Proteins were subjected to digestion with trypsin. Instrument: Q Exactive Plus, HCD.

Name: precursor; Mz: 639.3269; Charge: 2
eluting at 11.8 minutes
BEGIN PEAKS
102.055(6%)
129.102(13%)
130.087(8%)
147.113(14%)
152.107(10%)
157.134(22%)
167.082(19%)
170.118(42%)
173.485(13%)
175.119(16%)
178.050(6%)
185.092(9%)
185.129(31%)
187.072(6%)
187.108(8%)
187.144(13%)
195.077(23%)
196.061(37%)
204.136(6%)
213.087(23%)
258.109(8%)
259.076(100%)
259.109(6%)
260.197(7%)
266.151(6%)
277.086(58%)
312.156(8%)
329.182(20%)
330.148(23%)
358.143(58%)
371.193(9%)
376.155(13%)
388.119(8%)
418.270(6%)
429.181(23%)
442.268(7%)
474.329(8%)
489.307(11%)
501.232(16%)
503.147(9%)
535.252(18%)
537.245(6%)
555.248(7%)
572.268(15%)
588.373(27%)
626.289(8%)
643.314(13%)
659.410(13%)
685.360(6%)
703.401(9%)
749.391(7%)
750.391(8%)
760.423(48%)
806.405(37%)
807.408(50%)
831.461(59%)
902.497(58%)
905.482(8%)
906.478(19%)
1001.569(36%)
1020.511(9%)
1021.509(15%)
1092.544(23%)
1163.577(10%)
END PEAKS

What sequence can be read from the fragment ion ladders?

Neutral mass 1276.639 Da (precursor m/z 639.3269, 2+).

y ladder as read from the C-terminus, with water plus a proton (19.018) as the base:
y1 147.113: +128.095 = K
y2 260.197: +113.084 = L/I
y(n) 474.329: +214.132 = maybe L/I + T; order not shown
y(n) 588.373: +114.044 = N
y(n) 703.401: +115.028 = D
y(n) 760.423: +57.022 = G
y(n) 831.461: +71.038 = A
y(n) 902.497: +71.036 = A
y(n) 1001.569: +99.072 = V
From the last y ion to the whole peptide (MH+): 276.08 = maybe E + M(+15.99); order not shown

b series from the N-terminal end, starting value H+ (1.007):
b2 277.086: +276.079 = maybe E + M(+15.99); order not shown
b3 376.155: +99.069 = V

These steps get as far as <276.079>VAAGDN<214.132>LK, leaving the gaps open. L is written for L/I.

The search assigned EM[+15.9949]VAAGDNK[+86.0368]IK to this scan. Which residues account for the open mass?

- EM[+15.9949]: calculated 276.078, observed 276.079
- K[+86.0368]: calculated 214.132, observed 214.132
The whole peptide comes to 1276.633 Da, against 1276.639 measured.

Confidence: 0.90
Annotation: 259.076 [b2-H2O] | 831.461 [y7] | 277.086 [b2] | 358.143 [b3-H2O] | 902.497 [y8] | 760.423 [y6] | 1001.569 [y9] | 588.373 [y4] | 429.181 [b4-H2O] | 213.087 [b2-CH4SO] | 329.182 [internal-NK[+86.0368]] | 501.232 [internal-GDNK[+86.0368]] | 147.113 [y1] | 129.102 [y1-H2O] | 376.155 [b3] | 703.401 [y5] | 130.087 [y1-NH3] | 474.329 [y3] | 312.156 [b3-CH4SO] | 260.197 [y2] | 442.268 [internal-NK[+86.0368]I] | 102.055 [a1]